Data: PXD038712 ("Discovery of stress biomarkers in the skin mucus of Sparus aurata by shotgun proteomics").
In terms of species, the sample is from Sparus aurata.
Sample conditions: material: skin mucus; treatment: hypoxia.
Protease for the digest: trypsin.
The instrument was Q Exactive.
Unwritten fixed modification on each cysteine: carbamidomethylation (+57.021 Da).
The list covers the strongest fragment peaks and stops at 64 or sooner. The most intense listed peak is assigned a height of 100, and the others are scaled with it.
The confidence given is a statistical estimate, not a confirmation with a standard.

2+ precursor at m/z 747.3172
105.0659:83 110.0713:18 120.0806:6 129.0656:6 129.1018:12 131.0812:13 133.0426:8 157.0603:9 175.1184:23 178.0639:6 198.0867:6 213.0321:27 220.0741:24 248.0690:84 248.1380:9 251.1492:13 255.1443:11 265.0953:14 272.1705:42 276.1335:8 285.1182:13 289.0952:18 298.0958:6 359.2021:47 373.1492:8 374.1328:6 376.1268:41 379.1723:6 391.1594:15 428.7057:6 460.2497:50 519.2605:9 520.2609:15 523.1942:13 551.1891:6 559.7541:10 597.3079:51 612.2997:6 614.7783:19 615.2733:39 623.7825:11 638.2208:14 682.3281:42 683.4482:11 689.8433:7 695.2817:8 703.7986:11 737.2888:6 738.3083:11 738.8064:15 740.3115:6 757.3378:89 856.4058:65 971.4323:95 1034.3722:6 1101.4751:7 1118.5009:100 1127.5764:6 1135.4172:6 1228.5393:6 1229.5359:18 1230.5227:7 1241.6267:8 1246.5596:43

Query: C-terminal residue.
Arginine (R).

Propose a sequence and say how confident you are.
SCQFDVCHTSPR 0.99

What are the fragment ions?
175.12 -> y1 | 272.17 -> y2 | 359.20 -> y3 | 460.25 -> y4 | 597.31 -> y5 | 757.34 -> y6 | 379.17 -> y6^2+ | 856.41 -> y7 | 428.71 -> y7^2+ | 971.43 -> y8 | 1118.50 -> y9 | 559.75 -> y9^2+ | 1246.56 -> y10 | 623.78 -> y10^2+ | 703.80 -> y11^2+ | 248.07 -> b2 | 376.13 -> b3 | 523.19 -> b4 | 638.22 -> b5 | 737.29 -> b6 | 1034.37 -> b8 | 1135.42 -> b9 | 255.14 -> y2-NH3 | 740.31 -> y6-NH3 | 1101.48 -> y9-NH3 | 1228.54 -> y10-H2O | 1229.54 -> y10-NH3 | 614.78 -> y10-H2O^2+ | 615.27 -> y10-NH3^2+ | 695.28 -> y11-NH3^2+ | 220.07 -> a2 | 738.31 -> parent-H2O^2+ | 738.81 -> parent-NH3^2+ | 248.14 -> internal QF-CO | 276.13 -> internal QF | 289.10 -> internal CQ | 298.10 -> internal CH | 391.16 -> internal QFD | 551.19 -> internal CQFD | 110.07 -> imm. H | 120.08 -> imm. F | 133.04 -> imm. C(cam)

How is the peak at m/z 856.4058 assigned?
m/z 856.4058 is labelled y7, which refers to the last 7 residues (VCHTSPR), charge 1+.